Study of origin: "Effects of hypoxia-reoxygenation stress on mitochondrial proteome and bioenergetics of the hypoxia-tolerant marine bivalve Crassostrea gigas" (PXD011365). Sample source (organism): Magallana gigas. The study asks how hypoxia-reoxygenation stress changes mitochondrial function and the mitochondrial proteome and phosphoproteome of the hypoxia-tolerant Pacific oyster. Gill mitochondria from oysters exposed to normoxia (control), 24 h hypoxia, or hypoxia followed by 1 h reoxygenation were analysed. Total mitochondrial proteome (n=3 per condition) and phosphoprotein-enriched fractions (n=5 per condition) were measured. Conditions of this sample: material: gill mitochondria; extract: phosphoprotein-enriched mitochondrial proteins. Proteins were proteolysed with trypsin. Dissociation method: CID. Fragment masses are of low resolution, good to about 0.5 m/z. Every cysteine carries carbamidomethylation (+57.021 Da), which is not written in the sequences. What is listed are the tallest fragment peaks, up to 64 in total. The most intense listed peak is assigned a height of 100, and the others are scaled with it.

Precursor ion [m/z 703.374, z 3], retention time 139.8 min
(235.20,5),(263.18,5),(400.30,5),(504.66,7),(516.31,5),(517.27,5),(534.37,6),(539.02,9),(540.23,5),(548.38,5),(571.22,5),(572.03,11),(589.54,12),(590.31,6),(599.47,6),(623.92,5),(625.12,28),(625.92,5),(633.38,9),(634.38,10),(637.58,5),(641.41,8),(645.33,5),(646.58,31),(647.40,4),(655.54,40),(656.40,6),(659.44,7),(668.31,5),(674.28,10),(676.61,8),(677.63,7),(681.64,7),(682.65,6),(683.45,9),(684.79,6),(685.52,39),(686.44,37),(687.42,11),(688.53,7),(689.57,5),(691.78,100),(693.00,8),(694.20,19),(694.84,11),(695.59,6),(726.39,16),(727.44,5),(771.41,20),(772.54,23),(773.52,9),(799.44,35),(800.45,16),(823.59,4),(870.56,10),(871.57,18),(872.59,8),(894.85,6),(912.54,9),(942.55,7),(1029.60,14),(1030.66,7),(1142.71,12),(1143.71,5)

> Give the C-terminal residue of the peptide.
K (lysine).

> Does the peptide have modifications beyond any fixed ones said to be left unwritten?
No reportable modification.

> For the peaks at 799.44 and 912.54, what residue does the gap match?
The two peaks differ by 113.10; this matches leucine or isoleucine (L/I), residue mass 113.08.

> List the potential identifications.
VRLDLEPQGSTLPYFASSK - 0.99

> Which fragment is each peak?
- y7^2+, 400.30
- b10^2+, 548.38
- y12-18^2+, 634.38
- b12-18^2+, 646.58
- b12^2+, 655.54
- y13^2+, 691.78
- b13-18^2+, 694.84
- b6, 726.39
- b6 M+1, 727.44
- y7, 799.44
- y7 M+1, 800.45
- b7, 823.59
- y16^2+, 870.56
- y8, 912.54

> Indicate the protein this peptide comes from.
CD109 antigen (CGI_10023706, K1QTV1), residues 811 to 829; number of other genes with the same peptide: 1.

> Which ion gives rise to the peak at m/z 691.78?
What appears at m/z 691.78 is y13^2+, namely the last 13 residues (PQGSTLPYFASSK), charge 2+.